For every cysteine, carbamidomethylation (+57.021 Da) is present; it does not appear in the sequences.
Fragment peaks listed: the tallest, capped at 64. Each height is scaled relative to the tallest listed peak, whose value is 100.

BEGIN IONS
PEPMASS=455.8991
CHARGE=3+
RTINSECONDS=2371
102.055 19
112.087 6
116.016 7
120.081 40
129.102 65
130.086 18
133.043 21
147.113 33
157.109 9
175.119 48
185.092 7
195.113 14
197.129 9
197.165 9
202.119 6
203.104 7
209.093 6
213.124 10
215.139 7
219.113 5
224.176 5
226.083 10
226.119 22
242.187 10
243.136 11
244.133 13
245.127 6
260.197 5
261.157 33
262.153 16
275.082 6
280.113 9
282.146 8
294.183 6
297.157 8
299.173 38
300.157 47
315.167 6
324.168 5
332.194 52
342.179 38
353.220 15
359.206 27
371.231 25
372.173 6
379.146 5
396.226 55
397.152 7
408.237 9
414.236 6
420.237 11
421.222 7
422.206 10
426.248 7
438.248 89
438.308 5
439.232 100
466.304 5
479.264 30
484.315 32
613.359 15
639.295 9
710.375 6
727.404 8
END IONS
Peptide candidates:
1) KLEIENCFANK	firm, 99%
Chemical formula: C59H96N16O19S
Theoretical neutral mass: 1364.6758 Da
Explained intensity: 39%
Protein match: Pregnancy zone protein-like isoform X1 (LOC113922136, A0A6J2D000)
Protein's organism: Zalophus californianus
Peaks accounted for:
102.055  E immonium
120.081  F immonium
129.102  y1-H2O
130.086  y1-NH3
133.043  C(cam) immonium
147.113  y1
224.176  b2-H2O
242.187  b2
244.133  y2-NH3
261.157  y2
315.167  y3-NH3
332.194  y3
353.220  b3-H2O
371.231  b3
379.146  int. CFA
466.304  b4-H2O
479.264  y4
484.315  b4
613.359  b5
639.295  y5
710.375  b6-NH3
727.404  b6

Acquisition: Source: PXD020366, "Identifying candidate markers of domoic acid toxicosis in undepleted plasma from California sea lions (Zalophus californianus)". Origin (species): Zalophus californianus. Sample conditions: material: plasma, undepleted. Digest: trypsin. Tandem mass spectra were obtained on Orbitrap Fusion Lumos.